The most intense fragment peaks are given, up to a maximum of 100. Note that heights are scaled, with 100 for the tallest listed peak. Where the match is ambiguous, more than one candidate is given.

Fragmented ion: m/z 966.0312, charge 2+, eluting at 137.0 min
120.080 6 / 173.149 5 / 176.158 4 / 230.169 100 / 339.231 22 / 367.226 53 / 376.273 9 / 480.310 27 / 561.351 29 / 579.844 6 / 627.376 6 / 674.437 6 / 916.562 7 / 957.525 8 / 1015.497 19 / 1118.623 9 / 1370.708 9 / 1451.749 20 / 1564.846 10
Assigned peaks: 376.273 y1 +K(tmt), 561.351 y3 +GQ, 674.437 y4 +I, 916.562 y6 +EL, 1118.623 y8 +SD, 1451.749 y11 +FGE, 1564.846 y12 +I, 367.226 b1 +(tmt)-H, 480.310 b2 +I, 627.376 b3 +F, 1015.497 b7, 1370.708 b10 +ELI, 339.231 a1, 957.525 prec-NH3 2+, 120.080 immonium F, 230.169 cleaved tag
Matches:
1. (tmt)-HIFGESDELIGQK(tmt): 0.99
Modifications: a TMT 6/10/11-plex tag on the N-terminus and a TMT 6/10/11-plex tag on K13
Formula: C81[13C]8H141N19[15N]2O26
Error: -4.5 ppm
Cleavages seen: 8 of 12
Measured neutral mass: 1930.048 Da
Order taken from the database: G4-E5, S6-D7, E8-L9, G11-Q12

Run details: Species listed for the study: Mus musculus and Rattus norvegicus. For digestion, trypsin was used. MS used: Q Exactive HF.